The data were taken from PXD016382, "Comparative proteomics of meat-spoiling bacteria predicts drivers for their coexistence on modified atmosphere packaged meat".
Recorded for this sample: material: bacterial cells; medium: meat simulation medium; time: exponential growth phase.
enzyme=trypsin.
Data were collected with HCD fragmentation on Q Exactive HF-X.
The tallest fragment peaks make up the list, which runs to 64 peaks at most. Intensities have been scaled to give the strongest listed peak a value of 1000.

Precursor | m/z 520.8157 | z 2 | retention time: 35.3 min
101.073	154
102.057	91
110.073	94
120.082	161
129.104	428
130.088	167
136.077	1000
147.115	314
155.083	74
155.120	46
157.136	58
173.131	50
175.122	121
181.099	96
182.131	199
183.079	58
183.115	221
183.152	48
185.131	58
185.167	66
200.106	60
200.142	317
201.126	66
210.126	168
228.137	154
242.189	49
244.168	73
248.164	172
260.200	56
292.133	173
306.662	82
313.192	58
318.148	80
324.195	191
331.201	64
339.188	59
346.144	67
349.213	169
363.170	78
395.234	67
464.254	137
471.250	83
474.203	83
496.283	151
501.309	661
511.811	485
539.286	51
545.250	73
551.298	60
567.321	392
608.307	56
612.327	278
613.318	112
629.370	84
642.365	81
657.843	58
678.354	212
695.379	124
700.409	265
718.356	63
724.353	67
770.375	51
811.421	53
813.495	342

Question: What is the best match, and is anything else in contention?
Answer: QVLAQPGSIK [firm, 99%]

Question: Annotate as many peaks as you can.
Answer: 101.07 a1 | 129.10 y1-H2O | 130.09 y1-NH3 | 147.12 y1 | 200.14 a2 | 210.13 b2-H2O | 228.14 b2 | 242.19 y2-H2O | 260.20 y2 | 313.19 int. LAQ | 324.20 b3-NH3 | 395.23 b4-NH3 | 501.31 y5 | 511.81 prec-H2O++ | 629.37 y6 | 700.41 y7 | 813.50 y8

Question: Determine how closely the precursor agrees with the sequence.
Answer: Calculated m/z: 520.8086; error: +13.7 ppm.

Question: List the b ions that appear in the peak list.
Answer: b2.

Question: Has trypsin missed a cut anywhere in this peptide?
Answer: None present.

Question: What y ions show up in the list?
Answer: y1, y2, y5, y6, y7 and y8.